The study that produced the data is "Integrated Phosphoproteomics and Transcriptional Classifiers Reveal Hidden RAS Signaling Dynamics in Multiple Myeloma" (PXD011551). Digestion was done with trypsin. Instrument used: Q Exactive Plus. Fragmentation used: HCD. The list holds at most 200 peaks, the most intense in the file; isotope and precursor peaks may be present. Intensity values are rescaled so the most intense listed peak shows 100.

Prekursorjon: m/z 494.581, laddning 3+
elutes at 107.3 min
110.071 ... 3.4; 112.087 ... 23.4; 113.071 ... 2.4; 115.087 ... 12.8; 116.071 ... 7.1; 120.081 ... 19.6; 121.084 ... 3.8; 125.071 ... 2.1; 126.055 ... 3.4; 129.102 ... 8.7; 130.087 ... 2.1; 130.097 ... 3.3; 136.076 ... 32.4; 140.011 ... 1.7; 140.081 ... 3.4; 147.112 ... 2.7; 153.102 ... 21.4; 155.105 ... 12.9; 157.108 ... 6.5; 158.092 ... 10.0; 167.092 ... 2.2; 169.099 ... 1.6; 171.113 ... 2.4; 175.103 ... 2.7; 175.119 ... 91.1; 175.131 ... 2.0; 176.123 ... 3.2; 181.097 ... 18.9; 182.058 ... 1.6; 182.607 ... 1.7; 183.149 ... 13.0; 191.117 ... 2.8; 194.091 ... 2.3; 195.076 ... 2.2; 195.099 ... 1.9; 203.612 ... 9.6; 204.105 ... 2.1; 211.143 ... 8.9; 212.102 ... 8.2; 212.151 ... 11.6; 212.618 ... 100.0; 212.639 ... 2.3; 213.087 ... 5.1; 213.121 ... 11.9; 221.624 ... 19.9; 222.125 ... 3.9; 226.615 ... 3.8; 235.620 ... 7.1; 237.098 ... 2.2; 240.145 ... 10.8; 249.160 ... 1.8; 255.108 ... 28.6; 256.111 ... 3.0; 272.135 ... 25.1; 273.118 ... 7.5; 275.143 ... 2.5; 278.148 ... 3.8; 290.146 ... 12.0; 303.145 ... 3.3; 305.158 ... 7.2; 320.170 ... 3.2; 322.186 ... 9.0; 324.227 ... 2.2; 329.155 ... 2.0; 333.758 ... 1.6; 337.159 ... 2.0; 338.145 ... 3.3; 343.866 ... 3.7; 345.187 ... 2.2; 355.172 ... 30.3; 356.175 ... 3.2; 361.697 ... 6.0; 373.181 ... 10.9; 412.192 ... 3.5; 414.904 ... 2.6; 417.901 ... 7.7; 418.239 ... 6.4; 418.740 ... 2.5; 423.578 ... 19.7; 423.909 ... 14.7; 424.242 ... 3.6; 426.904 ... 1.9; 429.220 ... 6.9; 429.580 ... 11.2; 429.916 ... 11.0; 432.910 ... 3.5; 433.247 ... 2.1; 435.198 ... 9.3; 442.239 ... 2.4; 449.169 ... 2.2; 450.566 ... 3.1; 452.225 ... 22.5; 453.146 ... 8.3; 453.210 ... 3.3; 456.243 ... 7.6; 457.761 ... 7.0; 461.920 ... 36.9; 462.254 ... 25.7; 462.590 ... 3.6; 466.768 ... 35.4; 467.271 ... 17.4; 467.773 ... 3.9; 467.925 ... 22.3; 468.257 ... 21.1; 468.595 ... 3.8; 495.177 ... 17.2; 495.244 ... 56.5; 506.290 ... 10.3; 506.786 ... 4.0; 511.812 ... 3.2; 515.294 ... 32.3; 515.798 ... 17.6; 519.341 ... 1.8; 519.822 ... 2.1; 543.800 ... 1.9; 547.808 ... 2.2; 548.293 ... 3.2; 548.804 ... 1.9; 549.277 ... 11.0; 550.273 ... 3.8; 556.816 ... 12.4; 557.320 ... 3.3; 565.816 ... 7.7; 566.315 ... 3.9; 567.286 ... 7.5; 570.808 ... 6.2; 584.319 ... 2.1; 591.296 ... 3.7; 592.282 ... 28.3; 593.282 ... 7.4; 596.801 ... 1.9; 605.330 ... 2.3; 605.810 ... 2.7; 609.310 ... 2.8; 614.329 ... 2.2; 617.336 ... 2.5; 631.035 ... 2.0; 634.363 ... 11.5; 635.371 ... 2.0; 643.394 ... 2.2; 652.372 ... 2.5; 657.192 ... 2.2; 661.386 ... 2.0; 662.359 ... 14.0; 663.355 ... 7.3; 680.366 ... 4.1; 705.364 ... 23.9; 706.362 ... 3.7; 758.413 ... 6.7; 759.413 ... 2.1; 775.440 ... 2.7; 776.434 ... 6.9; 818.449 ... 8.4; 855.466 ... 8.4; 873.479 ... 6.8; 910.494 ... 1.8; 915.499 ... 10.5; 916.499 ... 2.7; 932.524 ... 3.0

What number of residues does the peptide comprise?
11 amino acid residues.

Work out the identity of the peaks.
175.12  y1
290.15  y2
609.31  y4
305.16  y4^2
361.70  y5^2
932.52  y7
466.77  y7^2
515.29  y8^2
343.87  y8^3
272.14  b2
453.15  b3
596.80  b9^2
157.11  y1-18
158.09  y1-17
273.12  y2-17
429.22  y3-17
591.30  y4-18
592.28  y4-17
705.36  y5-17
818.45  y6-17
915.50  y7-17
457.76  y7-18^2
506.29  y8-18^2
556.82  y9-98^2
255.11  b2-17
355.17  b3-98
452.23  b4-98
226.62  b4-98^2
549.28  b5-98
275.14  b5-98^2
662.36  b6-98
775.44  b7-98
547.81  b9-98^2
461.92  p-98^3
183.15  internal PL-28
211.14  internal PL
320.17  internal YR
324.23  internal PLL
435.20  internal YRD
643.39  internal PLLYR
758.41  internal PLLYRD
112.09  immonium R-17
136.08  immonium Y
176.12  y1+i
256.11  b2-17+i
356.18  b3-98+i
462.25  p-98^3+i
462.59  p-98^3+2i
467.27  y7^2+i
467.77  y7^2+2i
515.80  y8^2+i
557.32  y9-98^2+i
593.28  y4-17+i
706.36  y5-17+i
759.41  internal PLLYRD+i
916.50  y7-17+i

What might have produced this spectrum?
{"DRT(ph)PPLLYRDR": "99%"}